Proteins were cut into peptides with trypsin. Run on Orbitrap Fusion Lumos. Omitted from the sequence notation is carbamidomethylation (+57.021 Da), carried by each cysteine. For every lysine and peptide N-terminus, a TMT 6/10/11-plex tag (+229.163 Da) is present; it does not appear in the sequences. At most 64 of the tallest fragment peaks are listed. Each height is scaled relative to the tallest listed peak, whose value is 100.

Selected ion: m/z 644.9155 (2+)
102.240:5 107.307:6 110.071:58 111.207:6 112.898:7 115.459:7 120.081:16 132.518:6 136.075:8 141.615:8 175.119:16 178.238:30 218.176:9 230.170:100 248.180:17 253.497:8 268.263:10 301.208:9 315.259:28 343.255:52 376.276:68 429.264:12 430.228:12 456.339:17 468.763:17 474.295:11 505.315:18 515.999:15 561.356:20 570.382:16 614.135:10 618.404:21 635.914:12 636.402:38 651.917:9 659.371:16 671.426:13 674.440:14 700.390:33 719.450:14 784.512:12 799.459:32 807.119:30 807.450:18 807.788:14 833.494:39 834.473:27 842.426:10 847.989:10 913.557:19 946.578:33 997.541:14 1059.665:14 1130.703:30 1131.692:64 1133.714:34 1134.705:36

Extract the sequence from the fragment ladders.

Precursor m/z 644.9155 at 2+ works out to 1287.816 Da neutral mass.

From a start of water plus a proton (19.018), the y ions read from the C-terminal end:
y1 376.276: +357.258 = K(+229.16)
y2 505.315: +129.039 = E
y3 618.404: +113.089 = L/I
y4 719.450: +101.046 = T
y5 833.494: +114.044 = N
y6 946.578: +113.084 = L/I
Last y ion to whole peptide (MH+): 342.25 = L/I with the terminal +229.16

The b ladder begins at 1.007 (a proton) and is read from the N-terminus:
b1 343.255: +342.248 = L/I with the terminal +229.16
b2 456.339: +113.084 = L/I
b3 570.382: +114.043 = N
b4 671.426: +101.044 = T
b5 784.512: +113.086 = L/I
b6 913.557: +129.045 = E
Last b ion to MH+ minus water: 357.26 = K(+229.16)

The peptide in the match is LLNTLEK, at 1287.817 Da by calculation. The mass differences alone cannot distinguish L from I.

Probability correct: 99%
Ion assignments: 230.170 cleaved tag, 376.276 y_1, 343.255 b_1, 833.494 y_5, 636.402 p-NH3++, 946.578 y_6, 315.259 a_1, 618.404 y_3, 913.557 b_6, 505.315 y_2, 456.339 b_2, 570.382 b_3, 719.450 y_4, 671.426 b_4, 635.914 p-H2O++, 784.512 b_5